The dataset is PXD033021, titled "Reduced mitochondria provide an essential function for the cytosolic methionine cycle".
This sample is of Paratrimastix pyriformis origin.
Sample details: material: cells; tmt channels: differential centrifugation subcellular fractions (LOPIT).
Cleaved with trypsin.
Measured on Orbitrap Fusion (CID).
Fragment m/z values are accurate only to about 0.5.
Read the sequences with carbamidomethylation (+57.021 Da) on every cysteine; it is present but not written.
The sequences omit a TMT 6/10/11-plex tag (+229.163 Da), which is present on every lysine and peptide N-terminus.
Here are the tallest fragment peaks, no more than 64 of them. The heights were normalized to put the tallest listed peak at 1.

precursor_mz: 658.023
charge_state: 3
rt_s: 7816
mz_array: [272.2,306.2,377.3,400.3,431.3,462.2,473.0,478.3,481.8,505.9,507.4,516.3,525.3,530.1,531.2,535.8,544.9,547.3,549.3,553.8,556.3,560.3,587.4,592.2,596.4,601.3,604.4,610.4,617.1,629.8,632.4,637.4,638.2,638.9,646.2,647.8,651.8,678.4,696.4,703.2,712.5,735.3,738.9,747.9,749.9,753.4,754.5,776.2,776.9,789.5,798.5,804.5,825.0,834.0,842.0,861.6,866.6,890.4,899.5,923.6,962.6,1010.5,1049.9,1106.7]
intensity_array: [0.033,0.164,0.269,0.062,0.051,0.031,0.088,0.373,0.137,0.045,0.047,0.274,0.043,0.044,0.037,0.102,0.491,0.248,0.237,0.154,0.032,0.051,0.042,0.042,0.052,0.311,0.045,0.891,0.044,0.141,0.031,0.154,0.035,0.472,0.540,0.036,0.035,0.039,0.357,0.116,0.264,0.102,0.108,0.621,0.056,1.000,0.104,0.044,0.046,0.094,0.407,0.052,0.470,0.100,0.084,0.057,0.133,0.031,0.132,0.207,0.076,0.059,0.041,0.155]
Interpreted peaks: y2+ at 306.2 | y3+ at 377.3 | y4+ at 478.3 | y5+ at 549.3 | y6+ at 696.4 | y7+ at 753.4 | y8+ at 866.6 | y9+ at 923.6 | y10+ at 1010.5 | y10++ at 505.9 | y11++ at 556.3 | b2+ at 400.3 | b3+ at 547.3 | b6+ at 804.5 | b7+ at 861.6 | b8+ at 962.6 | b8++ at 481.8 | b9++ at 525.3 | b10+ at 1106.7 | b10++ at 553.8 | b11++ at 610.4 | b12++ at 638.9 | b13++ at 712.5 | b14++ at 747.9 | b15++ at 798.5 | b16++ at 834.0 | b17++ at 899.5 | y6-H2O+ at 678.4 | y7-H2O+ at 735.3 | b9-H2O++ at 516.3 | b10-H2O++ at 544.9 | b11-H2O++ at 601.3 | b12-H2O++ at 629.8 | b14-H2O++ at 738.9 | b15-H2O++ at 789.5 | b16-H2O++ at 825.0 | y7+ 13C at 754.5
Peptide call: VAFISGGTSGIGFATAMR
Assignment confidence: high
PTMs: only the fixed ones
Monoisotopic mass: 1971.0451 Da
Intensity explained: 82%
Order not shown by the fragments: V1-A2, I4-G6